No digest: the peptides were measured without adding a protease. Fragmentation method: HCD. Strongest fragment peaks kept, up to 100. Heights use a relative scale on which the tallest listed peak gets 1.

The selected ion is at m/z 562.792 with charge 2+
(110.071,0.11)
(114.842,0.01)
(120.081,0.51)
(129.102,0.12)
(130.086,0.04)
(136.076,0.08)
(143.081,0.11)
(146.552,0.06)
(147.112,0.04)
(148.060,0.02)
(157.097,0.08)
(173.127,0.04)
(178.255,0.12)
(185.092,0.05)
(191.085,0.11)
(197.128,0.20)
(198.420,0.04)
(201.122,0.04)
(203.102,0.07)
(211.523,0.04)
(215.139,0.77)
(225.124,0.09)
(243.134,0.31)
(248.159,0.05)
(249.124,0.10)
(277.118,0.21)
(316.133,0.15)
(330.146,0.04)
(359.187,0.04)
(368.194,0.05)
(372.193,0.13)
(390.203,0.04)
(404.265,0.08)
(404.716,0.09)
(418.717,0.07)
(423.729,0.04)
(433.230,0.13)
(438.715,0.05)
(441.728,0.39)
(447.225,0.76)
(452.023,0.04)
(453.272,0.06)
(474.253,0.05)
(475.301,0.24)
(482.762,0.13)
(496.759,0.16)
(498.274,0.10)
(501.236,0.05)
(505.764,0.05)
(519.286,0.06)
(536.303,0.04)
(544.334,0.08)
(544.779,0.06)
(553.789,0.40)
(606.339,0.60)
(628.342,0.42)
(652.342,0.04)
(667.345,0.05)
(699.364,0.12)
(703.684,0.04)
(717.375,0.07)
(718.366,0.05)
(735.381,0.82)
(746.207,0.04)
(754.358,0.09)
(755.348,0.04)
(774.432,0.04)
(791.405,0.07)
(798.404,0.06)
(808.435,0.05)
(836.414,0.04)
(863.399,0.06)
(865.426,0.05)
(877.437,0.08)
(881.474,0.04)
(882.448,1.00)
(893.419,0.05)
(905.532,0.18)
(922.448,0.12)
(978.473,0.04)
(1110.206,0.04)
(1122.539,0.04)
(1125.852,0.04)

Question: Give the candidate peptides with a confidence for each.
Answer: ELFEMARTK (prob. 0.99)

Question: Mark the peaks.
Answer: 882.45 is y7+, 735.38 is y6+, 215.14 is a2+, 606.34 is y5+, 120.08 is imm F, 553.79 is parent-H2O++, 441.73 is y7++, 243.13 is b2+, 475.30 is y4+, 277.12 is internal FE, 372.19 is b3-H2O+, 129.10 is y1-H2O+, 498.27 is y8++, 249.12 is internal FE-CO, 225.12 is b2-H2O+, 404.27 is y3+, 877.44 is b7+, 717.38 is y6-H2O+, 368.19 is y6++, 501.24 is b4-H2O+, 718.37 is y6-NH3+, 248.16 is y2+, 865.43 is y7-NH3+, 390.20 is b3+, 130.09 is y1-NH3+, 359.19 is y6-H2O++, 978.47 is b8+, 147.11 is y1+